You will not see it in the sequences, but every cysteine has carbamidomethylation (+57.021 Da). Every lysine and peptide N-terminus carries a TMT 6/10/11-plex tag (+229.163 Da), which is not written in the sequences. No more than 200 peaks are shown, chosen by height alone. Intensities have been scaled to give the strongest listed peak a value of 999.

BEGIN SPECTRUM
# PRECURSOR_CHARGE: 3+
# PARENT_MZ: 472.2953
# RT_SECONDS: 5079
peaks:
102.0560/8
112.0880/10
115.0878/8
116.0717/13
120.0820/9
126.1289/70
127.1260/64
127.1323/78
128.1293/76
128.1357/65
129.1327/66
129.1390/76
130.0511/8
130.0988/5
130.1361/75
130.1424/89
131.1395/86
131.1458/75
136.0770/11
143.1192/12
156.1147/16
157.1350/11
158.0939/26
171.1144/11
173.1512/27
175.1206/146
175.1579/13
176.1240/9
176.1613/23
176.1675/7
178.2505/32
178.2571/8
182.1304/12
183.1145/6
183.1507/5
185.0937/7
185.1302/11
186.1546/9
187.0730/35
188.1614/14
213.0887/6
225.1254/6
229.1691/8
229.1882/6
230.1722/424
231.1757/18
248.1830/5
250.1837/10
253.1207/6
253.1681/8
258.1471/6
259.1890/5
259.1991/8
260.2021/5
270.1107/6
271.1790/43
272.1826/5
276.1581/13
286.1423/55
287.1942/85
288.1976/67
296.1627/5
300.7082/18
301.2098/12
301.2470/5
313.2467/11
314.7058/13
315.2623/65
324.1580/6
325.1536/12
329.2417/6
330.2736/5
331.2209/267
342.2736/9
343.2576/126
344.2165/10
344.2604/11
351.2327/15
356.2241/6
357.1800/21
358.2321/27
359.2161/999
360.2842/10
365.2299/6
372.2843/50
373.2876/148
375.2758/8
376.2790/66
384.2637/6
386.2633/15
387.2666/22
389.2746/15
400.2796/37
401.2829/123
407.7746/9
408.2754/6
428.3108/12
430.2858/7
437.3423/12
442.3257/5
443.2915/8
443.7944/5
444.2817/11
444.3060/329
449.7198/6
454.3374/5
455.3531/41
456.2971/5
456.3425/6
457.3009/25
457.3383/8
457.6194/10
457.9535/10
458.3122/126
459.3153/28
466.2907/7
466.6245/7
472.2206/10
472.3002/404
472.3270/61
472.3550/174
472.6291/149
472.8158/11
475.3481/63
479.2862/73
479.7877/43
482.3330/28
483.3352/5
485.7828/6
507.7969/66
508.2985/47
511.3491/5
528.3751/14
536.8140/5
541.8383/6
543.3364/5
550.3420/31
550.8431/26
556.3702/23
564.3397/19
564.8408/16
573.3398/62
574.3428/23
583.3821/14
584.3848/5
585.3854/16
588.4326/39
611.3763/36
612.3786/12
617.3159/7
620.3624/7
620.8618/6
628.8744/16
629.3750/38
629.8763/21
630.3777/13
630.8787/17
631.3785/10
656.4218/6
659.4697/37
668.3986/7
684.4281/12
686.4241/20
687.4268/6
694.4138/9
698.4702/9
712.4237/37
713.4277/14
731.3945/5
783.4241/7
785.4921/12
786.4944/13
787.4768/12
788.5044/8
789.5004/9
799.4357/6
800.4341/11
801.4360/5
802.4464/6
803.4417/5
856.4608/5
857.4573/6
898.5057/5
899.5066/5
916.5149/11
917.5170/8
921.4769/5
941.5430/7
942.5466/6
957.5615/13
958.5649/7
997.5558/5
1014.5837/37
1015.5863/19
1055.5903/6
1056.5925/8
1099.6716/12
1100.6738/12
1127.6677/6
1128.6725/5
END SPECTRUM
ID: IRETLDGIIR
Assignment confidence: 99%
Modified residues: only the fixed ones
Molecular formula: C59[13C]4H112N17[15N]O18
Calculated monoisotopic mass: 1413.8507 Da
Mass error: +9.5 ppm
Matched intensity: 38%
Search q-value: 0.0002
Protein: Endonuclease MutS2 (mutS2, B8G0M9)
Protein's organism: Desulfitobacterium hafniense
Neutral mass: 1413.864 Da
Order not fixed by the main ion series: none
What each peak is: immonium E 102.0560 | immonium R-17 112.0880 | reporter 126.1289 | reporter 127.1260 | reporter 127.1323 | reporter 128.1293 | reporter 128.1357 | reporter 129.1327 | reporter 129.1390 | reporter 130.1361 | reporter 130.1424 | reporter 131.1395 | reporter 131.1458 | y1-17 158.0939 | y1 175.1206 | y1 13C 176.1240 | whole tag 230.1722 | whole tag 13C 231.1757 | b2^2+ 250.1837 | y2-17 271.1790 | y2-17 13C 272.1826 | internal-LDG 286.1423 | b3^2+ 314.7058 | a1 315.2623 | b1 343.2576 | b1 13C 344.2604 | b4-18^2+ 356.2241 | b4^2+ 365.2299 | y3-17 384.2637 | y4 458.3122 | y4 13C 459.3153 | parent-18^3+ 466.2907 | parent-17^3+ 466.6245 | b6^2+ 479.2862 | b6^2+ 13C 479.7877 | b2-17 482.3330 | b2-17 13C 483.3352 | b7^2+ 507.7969 | b7^2+ 13C 508.2985 | y9^2+ 536.8140 | b8^2+ 564.3397 | b8^2+ 13C 564.8408 | y5 573.3398 | y5 13C 574.3428 | b3-17 611.3763 | b3-17 13C 612.3786 | y6 686.4241 | y6 13C 687.4268 | b4-17 712.4237 | b4-17 13C 713.4277 | y7 787.4768 | y8-18 898.5057 | y8-18 13C 899.5066 | y8 916.5149 | y8 13C 917.5170 | b6 957.5615 | b6 13C 958.5649 | b7-17 997.5558 | b7 1014.5837 | b7 13C 1015.5863 | y9-17 1055.5903 | a8 1099.6716 | a8 13C 1100.6738 | b8 1127.6677 | b8 13C 1128.6725

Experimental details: Derived from Desulfitobacterium hafniense DCB-2. Sample conditions: strain: DCB-2; material: cells; extract: OFF-Gel peptide fraction; fraction: 07. The protein sample was treated with trypsin for digestion. These are HCD spectra acquired on Orbitrap Fusion Lumos.